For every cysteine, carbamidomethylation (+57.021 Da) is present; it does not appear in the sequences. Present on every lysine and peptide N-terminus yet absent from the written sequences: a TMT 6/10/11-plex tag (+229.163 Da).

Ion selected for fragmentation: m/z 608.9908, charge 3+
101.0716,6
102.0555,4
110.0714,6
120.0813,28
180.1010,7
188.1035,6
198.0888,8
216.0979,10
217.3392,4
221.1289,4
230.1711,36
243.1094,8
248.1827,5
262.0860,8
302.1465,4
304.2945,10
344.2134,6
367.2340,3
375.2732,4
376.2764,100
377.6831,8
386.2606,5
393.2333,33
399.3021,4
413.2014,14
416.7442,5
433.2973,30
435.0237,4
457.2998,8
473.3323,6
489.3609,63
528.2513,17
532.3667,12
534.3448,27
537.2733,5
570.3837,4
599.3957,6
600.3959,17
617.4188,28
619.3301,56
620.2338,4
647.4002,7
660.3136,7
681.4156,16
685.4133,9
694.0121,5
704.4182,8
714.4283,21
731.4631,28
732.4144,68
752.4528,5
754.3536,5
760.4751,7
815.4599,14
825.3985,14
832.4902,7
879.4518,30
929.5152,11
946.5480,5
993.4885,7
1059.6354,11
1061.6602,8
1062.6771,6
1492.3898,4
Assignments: 102.0555 immonium E | 110.0714 immonium H | 120.0813 immonium F | 230.1711 intact tag | 367.2340 b1 | 376.2764 y1 | 377.6831 b4++ | 413.2014 b5++ | 433.2973 y2 | 528.2513 b7-H2O++ | 534.3448 y3 | 681.4156 y4 | 752.4528 y5 | 754.3536 b4 | 825.3985 b5
Proposed sequence: HEEEAFTAFTGK
Confidence in the match: very high, 99%
Competing matches: n/a
Molecular formula: C77[13C]8H127N17[15N]2O25
Share of listed intensity explained: 34%
Backbone bonds with an ion: 8 of 11
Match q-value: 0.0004

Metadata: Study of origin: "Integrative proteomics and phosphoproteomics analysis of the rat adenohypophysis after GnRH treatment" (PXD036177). Species of origin: Rattus norvegicus. Peptides were generated by digestion with trypsin. MS2 spectra: HCD, acquired on Q Exactive HF.